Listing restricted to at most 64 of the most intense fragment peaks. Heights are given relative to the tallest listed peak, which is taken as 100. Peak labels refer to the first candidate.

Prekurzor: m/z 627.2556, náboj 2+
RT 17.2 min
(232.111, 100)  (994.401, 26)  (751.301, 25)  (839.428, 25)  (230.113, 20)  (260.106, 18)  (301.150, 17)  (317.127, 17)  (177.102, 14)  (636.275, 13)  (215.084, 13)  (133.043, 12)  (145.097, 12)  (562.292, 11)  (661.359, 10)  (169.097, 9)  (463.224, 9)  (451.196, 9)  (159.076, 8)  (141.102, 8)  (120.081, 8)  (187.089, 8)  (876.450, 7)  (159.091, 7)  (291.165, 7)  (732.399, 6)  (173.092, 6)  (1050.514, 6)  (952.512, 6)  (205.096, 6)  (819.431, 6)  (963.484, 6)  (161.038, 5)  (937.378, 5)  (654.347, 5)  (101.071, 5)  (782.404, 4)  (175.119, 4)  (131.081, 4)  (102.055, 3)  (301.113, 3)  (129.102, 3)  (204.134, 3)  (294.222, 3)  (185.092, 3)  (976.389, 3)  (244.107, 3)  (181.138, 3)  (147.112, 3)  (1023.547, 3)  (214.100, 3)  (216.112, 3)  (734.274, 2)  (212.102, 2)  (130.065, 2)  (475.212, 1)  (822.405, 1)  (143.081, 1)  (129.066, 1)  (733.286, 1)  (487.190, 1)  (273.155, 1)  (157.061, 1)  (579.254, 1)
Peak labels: 101.071 -> Imm-Q, 129.102 -> y1-H2O, 133.043 -> a1, 147.112 -> y1, 159.091 -> Imm-W, 204.134 -> y2, 216.112 -> GW-CO internal, 232.111 -> a2, 244.107 -> GW internal, 260.106 -> b2, 273.155 -> y3-H2O, 291.165 -> y3, 301.113 -> N[Deamidated]GQ internal, 317.127 -> b3, 451.196 -> y4, 487.190 -> WN[Deamidated]GQ internal, 579.254 -> y5, 636.275 -> y6, 733.286 -> y7-H2O, 734.274 -> y7-NH3, 751.301 -> y7, 937.378 -> y8, 976.389 -> y9-H2O, 994.401 -> y9
Top candidate: C[Carbamidomethyl]VGWN[Deamidated]GQC[Carbamidomethyl]SGK
Confidence: 99%
Molecular formula: C50H76N16O18S2 | Precursor mass error: +0.1 ppm | Cleavages seen: 9 of 10 | Protein match: Properdin (CFP, P27918) | Position in protein: 104-114

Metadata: The sample was sourced from Homo sapiens. Sample conditions: strain: MDA-MB-231; material: conditioned medium (secretome); method: SILAC, Q Exactive. Cleavage enzyme: trypsin. Fragmentation method: HCD.